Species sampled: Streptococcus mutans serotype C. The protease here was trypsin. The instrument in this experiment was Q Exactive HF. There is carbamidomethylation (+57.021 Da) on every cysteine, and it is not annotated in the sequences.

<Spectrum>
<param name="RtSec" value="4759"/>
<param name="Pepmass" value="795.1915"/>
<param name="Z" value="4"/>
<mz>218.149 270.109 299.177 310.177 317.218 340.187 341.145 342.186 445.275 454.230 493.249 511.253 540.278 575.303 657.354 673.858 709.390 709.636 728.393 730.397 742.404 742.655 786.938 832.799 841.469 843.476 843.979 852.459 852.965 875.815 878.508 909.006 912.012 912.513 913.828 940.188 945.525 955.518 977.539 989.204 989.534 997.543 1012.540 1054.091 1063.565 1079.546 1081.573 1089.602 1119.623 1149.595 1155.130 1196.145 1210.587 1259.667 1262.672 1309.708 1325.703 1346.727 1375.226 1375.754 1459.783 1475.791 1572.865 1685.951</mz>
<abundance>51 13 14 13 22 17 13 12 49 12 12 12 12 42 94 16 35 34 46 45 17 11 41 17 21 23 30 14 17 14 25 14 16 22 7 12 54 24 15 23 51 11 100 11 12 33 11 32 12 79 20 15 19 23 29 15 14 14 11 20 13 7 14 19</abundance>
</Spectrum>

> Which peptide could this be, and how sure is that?
VIMPLENPKREDGPLIILHGNLAPDGAVAK
Match probability: 99%

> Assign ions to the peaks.
  218.149 y2
  270.109 DGP internal
  317.218 y3
  340.187 PLE internal
  341.145 ENP internal
  342.186 IMP internal
  445.275 y5
  454.230 PLEN internal
  511.253 PDGAVA internal
  575.303 y12++
  657.354 y7
  709.390 y27++++
  709.636 y27++++ M+1
  728.393 y8
  841.469 y9
  878.508 y18++
  945.525 y27+++
  955.518 y10
  989.204 y28+++
  989.534 y28+++ M+1
  1012.540 y11
  1149.595 y12
  1262.672 y13
  1375.754 y14